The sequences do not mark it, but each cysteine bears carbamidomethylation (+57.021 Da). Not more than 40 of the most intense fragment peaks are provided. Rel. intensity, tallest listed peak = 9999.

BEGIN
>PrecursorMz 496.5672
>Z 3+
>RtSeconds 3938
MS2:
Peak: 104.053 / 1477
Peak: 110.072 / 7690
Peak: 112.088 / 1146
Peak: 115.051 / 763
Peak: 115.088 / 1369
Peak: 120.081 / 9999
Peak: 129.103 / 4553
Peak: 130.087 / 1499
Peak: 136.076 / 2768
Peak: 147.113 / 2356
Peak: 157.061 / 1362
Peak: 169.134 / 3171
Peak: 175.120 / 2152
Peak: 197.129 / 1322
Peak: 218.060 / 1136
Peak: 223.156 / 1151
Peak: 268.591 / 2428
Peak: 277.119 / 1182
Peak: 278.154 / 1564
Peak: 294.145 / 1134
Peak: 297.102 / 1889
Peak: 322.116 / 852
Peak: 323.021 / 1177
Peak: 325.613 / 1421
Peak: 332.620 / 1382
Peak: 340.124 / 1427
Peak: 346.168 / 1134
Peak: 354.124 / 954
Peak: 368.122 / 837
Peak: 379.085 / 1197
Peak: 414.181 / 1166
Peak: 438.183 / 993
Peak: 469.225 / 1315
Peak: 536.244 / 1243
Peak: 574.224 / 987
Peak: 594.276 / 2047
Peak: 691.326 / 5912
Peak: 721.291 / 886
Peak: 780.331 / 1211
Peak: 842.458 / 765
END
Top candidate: NPVSDHFPVGCMK
Assignment confidence: 90%
Lower-ranked matches: none found
Calculated monoisotopic mass: 1486.6697 Da
Mass error: +6.8 ppm
Matched intensity: 66%
Protein match: Ribosomal RNA small subunit methyltransferase NEP1 (EMG1, Q92979)
Protein positions: 161-173
Measured neutral mass: 1486.680 Da
Residues the ladder does not order: N1-F7, V9-G10
Matched peaks: imm M 104.05, imm H 110.07, imm F 120.08, y1-H2O 129.10, y1-NH3 130.09, y1 147.11, PV-CO internal 169.13, PV internal 197.13, GC internal 218.06, y2 278.15, b3-NH3 294.15, SDH-H2O internal 322.12, SDH internal 340.12, y6^2 346.17, PVGC internal 414.18, y3 438.18, PVSDH internal 536.24, y5 594.28, y6 691.33, b7-NH3 780.33

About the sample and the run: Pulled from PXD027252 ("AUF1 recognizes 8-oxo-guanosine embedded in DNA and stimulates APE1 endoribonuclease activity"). Biological source: Homo sapiens. The digest was prepared with trypsin. Spectra from Q Exactive, fragmentation method HCD.